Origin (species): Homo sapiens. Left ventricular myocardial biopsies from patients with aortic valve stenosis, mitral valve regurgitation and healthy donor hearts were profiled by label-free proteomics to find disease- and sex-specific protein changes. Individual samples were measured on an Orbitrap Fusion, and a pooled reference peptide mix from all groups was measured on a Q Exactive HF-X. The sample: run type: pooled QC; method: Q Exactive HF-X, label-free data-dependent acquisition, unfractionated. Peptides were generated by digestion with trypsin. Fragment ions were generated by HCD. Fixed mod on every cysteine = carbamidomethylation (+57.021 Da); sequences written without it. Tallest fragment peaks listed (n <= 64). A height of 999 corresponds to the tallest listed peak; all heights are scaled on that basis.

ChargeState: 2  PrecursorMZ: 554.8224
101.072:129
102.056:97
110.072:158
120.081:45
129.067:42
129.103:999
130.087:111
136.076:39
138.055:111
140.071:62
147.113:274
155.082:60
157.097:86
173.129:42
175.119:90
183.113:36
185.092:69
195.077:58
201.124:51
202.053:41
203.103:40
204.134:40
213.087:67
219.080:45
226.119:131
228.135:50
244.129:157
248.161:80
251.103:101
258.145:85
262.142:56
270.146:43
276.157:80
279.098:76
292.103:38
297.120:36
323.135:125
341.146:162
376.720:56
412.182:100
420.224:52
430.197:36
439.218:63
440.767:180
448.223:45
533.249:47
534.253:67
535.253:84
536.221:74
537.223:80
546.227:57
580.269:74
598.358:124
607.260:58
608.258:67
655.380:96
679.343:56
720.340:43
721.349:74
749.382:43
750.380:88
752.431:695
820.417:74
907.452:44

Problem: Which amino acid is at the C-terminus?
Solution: Residue: lysine (K).

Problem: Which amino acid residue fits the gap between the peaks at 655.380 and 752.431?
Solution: Gap 97.051: proline (P), residue mass 97.053.

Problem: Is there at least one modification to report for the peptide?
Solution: Negative.

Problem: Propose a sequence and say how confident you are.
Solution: LDKPGPPASVK, confident

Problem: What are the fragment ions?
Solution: y1-H2O at 129.103; y1-NH3 at 130.087; y1 at 147.113; a2 at 201.124; int ASV at 258.145; y8(2+) at 376.720; int PGPPA at 420.224; y9(2+) at 440.767; y6 at 598.358; y7 at 655.380; y8 at 752.431